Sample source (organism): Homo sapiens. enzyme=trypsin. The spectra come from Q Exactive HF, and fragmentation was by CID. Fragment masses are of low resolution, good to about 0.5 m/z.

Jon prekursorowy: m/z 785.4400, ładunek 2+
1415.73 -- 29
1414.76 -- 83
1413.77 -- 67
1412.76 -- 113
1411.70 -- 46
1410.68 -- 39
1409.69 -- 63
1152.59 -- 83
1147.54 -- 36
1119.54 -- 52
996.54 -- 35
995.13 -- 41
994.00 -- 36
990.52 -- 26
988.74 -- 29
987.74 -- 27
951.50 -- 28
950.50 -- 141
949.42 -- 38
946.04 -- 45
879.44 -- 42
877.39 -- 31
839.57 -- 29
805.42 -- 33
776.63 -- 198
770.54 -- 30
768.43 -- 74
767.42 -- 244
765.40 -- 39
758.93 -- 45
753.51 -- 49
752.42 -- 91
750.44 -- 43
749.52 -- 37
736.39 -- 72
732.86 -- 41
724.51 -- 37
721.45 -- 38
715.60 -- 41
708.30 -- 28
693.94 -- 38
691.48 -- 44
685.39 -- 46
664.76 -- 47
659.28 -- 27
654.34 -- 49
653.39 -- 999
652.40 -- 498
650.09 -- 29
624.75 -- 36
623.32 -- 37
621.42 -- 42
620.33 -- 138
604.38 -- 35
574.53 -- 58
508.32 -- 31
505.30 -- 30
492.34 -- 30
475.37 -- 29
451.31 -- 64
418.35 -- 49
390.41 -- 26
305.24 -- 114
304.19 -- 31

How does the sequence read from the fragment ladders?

For the precursor at m/z 785.4400 in charge state 2+, the neutral mass is 1568.865 Da.

y ladder as read from the C-terminus, with water plus a proton (19.018) as the base:
y1 451.31: +432.29 = K(+304.21)
y3 708.30: +256.99 = a gap that could be A + W, or C(+57.02) + P, or E + Q, or R + T
y4 765.40: +57.10 = G
y5 879.44: +114.04 = N
y6 950.50: +71.06 = A
y8 1152.59: +202.09 = a gap that could be A + M, or D + S, or T + T
Step from the final y ion to the whole peptide (MH+): 417.28 = L/I with the terminal +304.21

b ladder, starting at 1.007 for a proton, read from the N-terminus:
b1 418.35: +417.34 = L/I with the terminal +304.21
b2 505.30: +86.95 = S
b3 620.33: +115.03 = D
b5 805.42: +185.09 = a gap that could be A + N, or G + Q
b7 990.52: +185.10 = a gap that could be A + N, or G + Q
b8 1119.54: +129.02 = E
The gap from the last b ion to the whole peptide (MH+, less water) is 432.32, which corresponds to K(+304.21)

Across the two ladders, b 990.52 to the complement of y 708.30: 127.94 = Q

[TMTpro]-LSDANGQEK[TMTpro] matches; calculated mass 1568.866 Da. These steps cannot tell L from I.

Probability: 0.99
Peak annotations: y1 +K[TMTpro] 451.31 | y3 +QE 708.30 | y4 +G 765.40 | y5 +N 879.44 | y6 +A 950.50 | y8 +SD 1152.59 | b1 +[TMTpro]-L 418.35 | b2 +S 505.30 | b3 +D 620.33 | b5 +AN 805.42 | b7 +GQ 990.52 | b8 +E 1119.54 | a1 390.41 | prec-H2O++ 776.63 | b3 M+1 621.42 | y6 M+1 951.50